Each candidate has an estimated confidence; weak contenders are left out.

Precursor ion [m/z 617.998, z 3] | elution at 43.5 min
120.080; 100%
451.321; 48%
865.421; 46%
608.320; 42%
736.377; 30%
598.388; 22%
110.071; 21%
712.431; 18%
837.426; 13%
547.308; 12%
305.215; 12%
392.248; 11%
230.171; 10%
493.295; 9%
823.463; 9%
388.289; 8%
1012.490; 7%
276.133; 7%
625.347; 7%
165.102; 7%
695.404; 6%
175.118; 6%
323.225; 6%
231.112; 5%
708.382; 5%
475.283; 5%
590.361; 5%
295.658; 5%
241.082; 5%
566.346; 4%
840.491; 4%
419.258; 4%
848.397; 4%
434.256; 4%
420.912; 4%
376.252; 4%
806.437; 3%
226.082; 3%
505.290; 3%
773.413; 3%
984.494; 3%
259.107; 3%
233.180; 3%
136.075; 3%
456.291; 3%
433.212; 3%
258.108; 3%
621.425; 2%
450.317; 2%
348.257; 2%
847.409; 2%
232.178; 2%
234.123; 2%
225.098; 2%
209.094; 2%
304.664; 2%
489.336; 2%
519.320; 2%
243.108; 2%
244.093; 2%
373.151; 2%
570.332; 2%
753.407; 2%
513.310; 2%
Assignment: (+304.21)-STDQEFQNFK(+304.21), probability 0.99
Mods: a TMTpro tag on the N-terminus and a TMTpro tag on K10
Calculated monoisotopic mass: 1850.9660 Da
Explained intensity: 71%
Taxon: Homo sapiens
Order not shown by the fragments: none
Fragment matches:
y1: 451.321
y2: 598.388
y3: 712.431
y4: 840.491
b1: 392.248
b2: 493.295
b3: 608.320
b4: 736.377
b5: 865.421
b6: 1012.490
y3-NH3: 695.404
y4-NH3: 823.463
b2-H2O: 475.283
b5-H2O: 847.409
b5-NH3: 848.397
a4: 708.382
a5: 837.426
a6: 984.494
internal-QN: 243.108
internal-DQ: 244.093
internal-QE: 258.108
internal-FQ: 276.133
immonium F: 120.080
intact tag: 305.215

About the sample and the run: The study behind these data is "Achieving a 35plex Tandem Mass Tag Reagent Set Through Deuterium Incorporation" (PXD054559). The sample under study is from Homo sapiens. The sample: material: cells. Peptides were generated by digestion with trypsin. Fragmentation technique: HCD.